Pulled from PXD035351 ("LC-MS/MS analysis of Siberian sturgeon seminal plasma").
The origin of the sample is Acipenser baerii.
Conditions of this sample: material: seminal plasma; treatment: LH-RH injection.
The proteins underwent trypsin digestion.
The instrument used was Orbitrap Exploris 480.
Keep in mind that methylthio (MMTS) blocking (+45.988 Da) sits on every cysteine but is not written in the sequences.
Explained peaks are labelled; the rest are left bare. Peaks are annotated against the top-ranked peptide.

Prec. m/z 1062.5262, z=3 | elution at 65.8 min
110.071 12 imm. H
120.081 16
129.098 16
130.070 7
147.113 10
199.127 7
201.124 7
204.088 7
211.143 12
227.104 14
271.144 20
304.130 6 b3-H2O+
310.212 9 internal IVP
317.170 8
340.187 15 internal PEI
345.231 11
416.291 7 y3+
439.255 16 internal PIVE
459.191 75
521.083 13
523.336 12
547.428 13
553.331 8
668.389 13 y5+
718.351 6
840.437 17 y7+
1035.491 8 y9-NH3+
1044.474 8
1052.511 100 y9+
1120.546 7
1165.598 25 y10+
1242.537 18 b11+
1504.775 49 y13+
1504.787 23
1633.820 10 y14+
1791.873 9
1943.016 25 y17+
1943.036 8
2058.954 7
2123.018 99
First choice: YASICQM(+15.99)NGIVPIVEPEILPDGDHDLKR as its M+1 isotope, probability 85%; else other, probability 15%
Molecular formula: C138H222N36O44S3; Precursor neutral mass: 3184.557 Da (M+1 peak)